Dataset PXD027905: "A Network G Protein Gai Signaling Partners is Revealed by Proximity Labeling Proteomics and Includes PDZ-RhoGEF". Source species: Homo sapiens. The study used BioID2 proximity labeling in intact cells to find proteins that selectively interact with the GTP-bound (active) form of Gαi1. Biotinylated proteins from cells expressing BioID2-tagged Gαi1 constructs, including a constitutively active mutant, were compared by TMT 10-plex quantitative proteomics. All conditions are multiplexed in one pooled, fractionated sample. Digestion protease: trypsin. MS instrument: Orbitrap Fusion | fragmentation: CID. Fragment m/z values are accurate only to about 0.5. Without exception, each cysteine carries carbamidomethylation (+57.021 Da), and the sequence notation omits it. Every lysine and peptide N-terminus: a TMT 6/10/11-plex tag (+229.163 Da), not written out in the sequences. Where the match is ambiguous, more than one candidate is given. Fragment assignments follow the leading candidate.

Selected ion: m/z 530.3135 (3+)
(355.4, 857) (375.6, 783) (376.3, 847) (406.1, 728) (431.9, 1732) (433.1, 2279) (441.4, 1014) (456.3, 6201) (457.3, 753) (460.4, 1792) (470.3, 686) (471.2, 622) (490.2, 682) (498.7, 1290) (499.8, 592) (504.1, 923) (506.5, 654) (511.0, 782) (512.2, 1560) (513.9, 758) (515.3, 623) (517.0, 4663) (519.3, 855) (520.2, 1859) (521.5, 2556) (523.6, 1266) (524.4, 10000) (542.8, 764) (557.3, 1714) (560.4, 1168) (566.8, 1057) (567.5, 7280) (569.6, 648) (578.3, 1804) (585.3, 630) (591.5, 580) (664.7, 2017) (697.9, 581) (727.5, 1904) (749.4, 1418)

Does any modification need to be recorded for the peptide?
No, none.

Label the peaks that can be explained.
  431.9 b6(2+)
  456.3 y4
  457.3 y4+i
  460.4 b7(2+)
  470.3 y9(2+)
  513.9 y10(2+)
  517.0 b8(2+)
  524.4 prec-H2O(3+)
  557.3 y5
  567.5 b9(2+)
  727.5 y7
  749.4 b5

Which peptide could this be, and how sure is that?
YVASVLGLTPSPR
Probability correct: 99%

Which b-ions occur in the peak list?
b5, b6, b7, b8 and b9.

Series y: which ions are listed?
y4, y5, y7, y9 and y10.